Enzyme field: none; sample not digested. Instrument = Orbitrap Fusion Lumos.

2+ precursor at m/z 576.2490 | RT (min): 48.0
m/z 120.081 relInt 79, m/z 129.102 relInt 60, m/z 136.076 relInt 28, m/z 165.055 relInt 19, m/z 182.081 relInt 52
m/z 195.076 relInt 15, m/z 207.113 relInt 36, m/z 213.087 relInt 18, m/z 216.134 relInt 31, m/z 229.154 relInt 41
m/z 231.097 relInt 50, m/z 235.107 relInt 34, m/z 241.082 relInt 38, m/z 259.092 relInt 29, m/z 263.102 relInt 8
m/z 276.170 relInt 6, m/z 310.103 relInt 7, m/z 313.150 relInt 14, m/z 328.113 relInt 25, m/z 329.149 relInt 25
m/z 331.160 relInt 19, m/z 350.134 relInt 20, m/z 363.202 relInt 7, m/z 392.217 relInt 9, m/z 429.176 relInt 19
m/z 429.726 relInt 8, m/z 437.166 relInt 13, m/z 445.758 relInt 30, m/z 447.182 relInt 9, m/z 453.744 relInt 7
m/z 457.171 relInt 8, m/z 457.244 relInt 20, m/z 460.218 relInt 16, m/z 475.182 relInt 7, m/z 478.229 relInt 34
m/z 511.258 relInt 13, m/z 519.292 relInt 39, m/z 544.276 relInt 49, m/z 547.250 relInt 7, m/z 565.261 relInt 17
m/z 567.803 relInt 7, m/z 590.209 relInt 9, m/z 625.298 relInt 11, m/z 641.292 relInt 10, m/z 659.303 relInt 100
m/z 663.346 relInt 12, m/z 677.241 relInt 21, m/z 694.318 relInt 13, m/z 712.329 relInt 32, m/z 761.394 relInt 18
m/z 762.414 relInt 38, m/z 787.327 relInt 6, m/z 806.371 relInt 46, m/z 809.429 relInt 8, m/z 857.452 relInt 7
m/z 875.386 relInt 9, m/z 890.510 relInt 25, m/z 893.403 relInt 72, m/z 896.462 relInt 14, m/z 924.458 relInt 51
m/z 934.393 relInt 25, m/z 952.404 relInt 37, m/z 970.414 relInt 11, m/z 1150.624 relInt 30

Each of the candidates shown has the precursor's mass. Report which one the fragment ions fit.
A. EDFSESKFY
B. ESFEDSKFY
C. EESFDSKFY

C = EESFDSKFY. b and y ions with a match: 5 for A, 6 for B and 9 for C.

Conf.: 99%
Assigned peaks: 120.08 F immonium, 136.08 Y immonium, 182.08 y(1), 207.11 int SF-CO, 216.13 int SK, 231.10 a(2), 235.11 int SF, 241.08 b(2)-H2O, 259.09 b(2), 263.10 int FD, 276.17 int KF, 313.15 int DSK-H2O, 328.11 b(3)-H2O, 329.15 y(2), 331.16 int DSK, 350.13 int SFD, 363.20 int SKF, 437.17 int SFDS, 457.24 y(3), 475.18 b(4)-H2O, 478.23 int FDSK, 544.28 y(4), 590.21 b(5)-H2O, 641.29 y(5)-H2O, 659.30 y(5), 677.24 b(6)-H2O, 806.37 y(6), 875.39 y(7)-H2O, 893.40 y(7), 952.40 b(8)-H2O, 970.41 b(8)